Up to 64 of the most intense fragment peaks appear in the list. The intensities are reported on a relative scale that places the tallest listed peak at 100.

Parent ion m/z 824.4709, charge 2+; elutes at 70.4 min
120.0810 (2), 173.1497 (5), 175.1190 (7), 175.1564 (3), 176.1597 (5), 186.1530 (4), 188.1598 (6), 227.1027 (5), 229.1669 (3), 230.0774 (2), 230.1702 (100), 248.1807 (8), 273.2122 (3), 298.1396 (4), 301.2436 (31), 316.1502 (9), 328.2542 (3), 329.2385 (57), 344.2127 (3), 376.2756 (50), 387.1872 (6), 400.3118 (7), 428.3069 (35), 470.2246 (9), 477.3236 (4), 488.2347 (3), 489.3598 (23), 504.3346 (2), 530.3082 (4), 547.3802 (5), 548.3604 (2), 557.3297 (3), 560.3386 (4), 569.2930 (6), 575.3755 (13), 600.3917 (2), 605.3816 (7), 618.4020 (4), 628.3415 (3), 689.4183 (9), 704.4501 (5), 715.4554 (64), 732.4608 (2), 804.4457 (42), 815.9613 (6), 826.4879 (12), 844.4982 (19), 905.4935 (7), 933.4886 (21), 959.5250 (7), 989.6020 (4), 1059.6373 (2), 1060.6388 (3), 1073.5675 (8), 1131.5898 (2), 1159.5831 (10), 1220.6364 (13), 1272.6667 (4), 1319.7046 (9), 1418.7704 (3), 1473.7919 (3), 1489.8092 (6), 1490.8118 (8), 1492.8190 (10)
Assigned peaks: y1+ (376.2756), y2+ (489.3598), y3+ (618.4020), y4+ (715.4554), y5+ (844.4982), y6+ (959.5250), y7+ (1073.5675), y8+ (1220.6364), y9+ (1319.7046), b1+ (329.2385), b2+ (428.3069), b3+ (575.3755), b4+ (689.4183), b5+ (804.4457), b6+ (933.4886), b8+ (1159.5831), b9+ (1272.6667), y3-H2O+ (600.3917), y5-H2O+ (826.4879), a1+ (301.2436), a2+ (400.3118), a3+ (547.3802), a6+ (905.4935), a8+ (1131.5898), precursor-NH3++ (815.9613), int(EP) (227.1027), int(ND) (230.0774), imm(F) (120.0810), intact tag (230.1702)
Possible peptides:
* [TMT6plex]-VVFNDEPEIK[TMT6plex] [0.99]
PTMs: a TMT 6/10/11-plex tag on the N-terminus and a TMT 6/10/11-plex tag on K10 | Monoisotopic mass: 1646.9285 Da | Explained intensity: 78% | Cleavages seen: 9 of 9 | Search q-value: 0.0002 | Source protein: PDZ and LIM domain protein Zasp (Zasp52, A1ZA47) | Protein's organism: Drosophila melanogaster | Observed mass: 1646.927 Da | Order not fixed by the main ion series: none

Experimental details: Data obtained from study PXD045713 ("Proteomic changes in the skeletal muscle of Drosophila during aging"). Organism(s): Drosophila melanogaster. Sample conditions: run type: fraction series; strain: w1118; material: thorax (skeletal muscle), male; mixed conditions: age 1 week and 8 weeks; fraction: 15. Proteolysis: trypsin. The instrument was Orbitrap Fusion, and the fragmentation method was HCD.